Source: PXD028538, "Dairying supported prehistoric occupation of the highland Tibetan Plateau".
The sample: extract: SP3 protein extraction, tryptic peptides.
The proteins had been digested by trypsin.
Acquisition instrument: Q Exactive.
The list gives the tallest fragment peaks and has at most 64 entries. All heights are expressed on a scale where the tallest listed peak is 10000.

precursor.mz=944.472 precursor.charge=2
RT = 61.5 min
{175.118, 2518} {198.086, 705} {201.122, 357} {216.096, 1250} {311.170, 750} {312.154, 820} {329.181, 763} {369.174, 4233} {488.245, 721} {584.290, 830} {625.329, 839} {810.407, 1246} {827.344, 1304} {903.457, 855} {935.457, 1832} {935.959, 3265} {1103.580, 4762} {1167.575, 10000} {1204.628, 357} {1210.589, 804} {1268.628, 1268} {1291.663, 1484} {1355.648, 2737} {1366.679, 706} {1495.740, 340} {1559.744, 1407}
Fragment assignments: 175.118 y1, 625.329 y5, 810.407 y7, 1167.575 y10, 584.290 y10²⁺, 1268.628 y11, 1355.648 y12, 1559.744 y14, 216.096 b2, 329.181 b3, 1103.580 y10-CH4SO, 1204.628 y11-CH4SO, 1291.663 y12-CH4SO, 1495.740 y14-CH4SO, 198.086 b2-H2O, 311.170 b3-H2O, 312.154 b3-NH3, 369.174 b4-NH3, 935.457 precursor-H2O²⁺, 201.122 SL internal, 935.959 precursor-H2O²⁺ isotope
Suggested sequence: QSLGFSTPLM[Oxidation]NASTYVR, probability 98%
PTMs: oxidation on M10
Backbone bonds with an ion: 8 of 16
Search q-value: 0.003